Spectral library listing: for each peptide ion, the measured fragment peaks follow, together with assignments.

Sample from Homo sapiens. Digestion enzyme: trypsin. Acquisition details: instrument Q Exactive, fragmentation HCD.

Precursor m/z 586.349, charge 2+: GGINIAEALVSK
84.046 59 immonium E-H2O
84.082 68 immonium K-NH3
86.097 999 immonium L/I
87.056 42 a(2)
88.041 29
101.072 48
102.057 62 immonium E
110.073 60
120.082 154
125.072 20
127.089 26
129.104 92 y(1)-H2O
130.088 42 y(1)-NH3
131.120 23
133.044 132
136.078 72
143.084 30
143.120 21
147.115 104 y(1)
153.068 31
157.135 37
171.080 82
171.116 25
171.150 81
175.121 90
183.115 40
185.131 33
185.166 20
189.070 68
197.135 23
199.147 25
199.185 27
200.142 111 a(3)
201.089 19
201.127 61
212.107 24
215.143 24
216.084 22
218.151 26
228.137 173 b(3)
229.122 35
231.102 23
234.094 140
234.148 70 y(2)
242.154 22
244.079 88
244.169 34
245.078 21
262.088 129
272.126 37 int(AEA)
297.160 37
302.143 35
314.181 39
325.155 31 b(4)-NH3
333.219 65 y(3)
342.182 92 b(4)
343.166 29
353.156 27
356.097 19
371.196 18
373.119 68
385.216 55 int(IAEA)
391.129 99
410.246 54
427.275 25
438.240 26 b(5)-NH3
444.161 32
446.308 29 y(4)
456.259 19
462.172 95
484.281 22
517.336 46 y(5)
568.308 36
577.332 30
580.386 21
584.339 25
597.415 489
612.339 19
618.368 22
646.389 74 y(6)
660.317 21
689.390 18
699.404 19
710.504 143
717.425 297 y(7)
773.407 21
781.544 201
782.531 61
829.481 23
830.493 131
831.484 48
832.474 19
910.583 273
927.510 28
944.561 89 y(9)
945.534 38
960.534 21
974.566 47
975.551 24
1011.624 43
ID confidence: 99%

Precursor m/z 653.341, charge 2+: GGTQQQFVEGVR
101.072 540 immonium Q
102.056 405 immonium E
104.054 155
110.073 387
120.082 169 immonium F
127.088 101
129.071 125
129.104 692
130.087 273
133.045 96
136.078 317
147.115 604
157.101 95
158.095 95 y(1)-NH3
159.074 133
170.094 183
171.115 101
175.121 630 y(1)
186.091 137
187.075 114
187.147 105
198.090 381 b(3)-H2O
199.074 150
200.143 119
212.106 289
215.112 336
216.099 340 b(3)
226.083 540
230.118 282
237.138 102
240.092 143
244.096 999
257.118 125
258.152 160
275.178 96
286.143 113 int(VEG)
294.149 127
311.177 253
315.208 273
326.149 365 b(4)-H2O
327.147 115
331.212 667 y(3)
339.170 269
340.161 154
344.162 141 b(4)
357.178 128
368.158 125
376.225 260
387.137 132
396.194 178
437.181 161
454.205 120 b(5)-H2O
455.197 96 b(5)-NH3
459.257 103
460.258 584 y(4)
472.222 122 b(5)
473.267 124
522.270 94
523.264 261
524.261 100
533.296 104
536.787 168 y(9)-H2O^2+
537.285 207 y(9)-NH3^2+
545.288 102
546.294 124
559.331 440 y(5)
573.313 120
581.276 112
589.250 181
597.297 100
631.352 150
635.812 94
636.318 232
644.324 188 parent-H2O^2+
644.814 220
645.325 224
702.370 350
703.363 98
706.397 853 y(6)
709.347 171
766.366 673
813.395 95
817.423 157 y(7)-NH3
834.460 771 y(7)
848.459 152
849.451 112
877.411 128
887.451 340
888.440 100
894.428 119
919.489 120
934.435 145
945.491 244 y(8)-NH3
951.447 619
962.520 735 y(8)
1000.524 109
1048.506 97
1064.521 155
1073.544 125 y(9)-NH3
1090.568 111 y(9)
ID confidence: 99%

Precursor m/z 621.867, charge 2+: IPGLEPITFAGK
86.098 999 immonium L/I
88.040 39
101.072 105
102.056 90 immonium E
104.054 68
110.072 125
120.082 265 immonium F
126.056 38
127.087 44
129.068 30
129.103 235 y(1)-H2O
130.088 69 y(1)-NH3
136.077 297
141.104 432
143.119 52
147.115 132 y(1)
155.084 154
158.094 30
159.093 68
169.100 250
169.131 54
171.113 54
173.130 44
175.121 114
183.118 45
183.150 215 a(2)
185.168 31
197.131 32
199.076 32
200.141 42
201.126 55
202.083 68
204.137 74 y(2)
211.147 86 b(2)
212.146 32
213.090 142
217.135 31
228.136 31
233.125 43
234.129 60
242.152 47
243.137 58
262.125 37
266.144 34
267.113 51
268.169 132 b(3)
275.177 49 y(3)
300.966 43
312.167 31
369.213 56
375.210 33
376.156 79
392.201 47
397.215 181 int(PGLE)
398.212 42
422.243 57 y(4)
434.742 49
435.236 47
448.743 37
449.238 44
457.279 48
491.273 52
493.277 32
508.277 57 y(10)-NH3^2+
512.223 36
523.294 66 y(5)
537.303 68
539.798 67
541.917 30
556.324 41 y(11)-H2O^2+
565.322 449 y(11)^2+
585.836 318
586.821 79
603.321 47
636.352 43
674.354 43
702.443 147
703.442 231
733.435 345 y(7)
734.423 108
735.398 89
844.431 55
845.472 38
862.463 101 y(8)
863.475 141
864.461 58
866.494 100
867.481 43
913.532 100
927.491 34
975.546 74 y(9)
980.529 46
981.508 135
982.527 43
1032.579 160 y(10)
1033.555 98
1073.602 550
1078.588 44 b(11)-H2O
1129.614 64
1148.609 63
ID confidence: 99%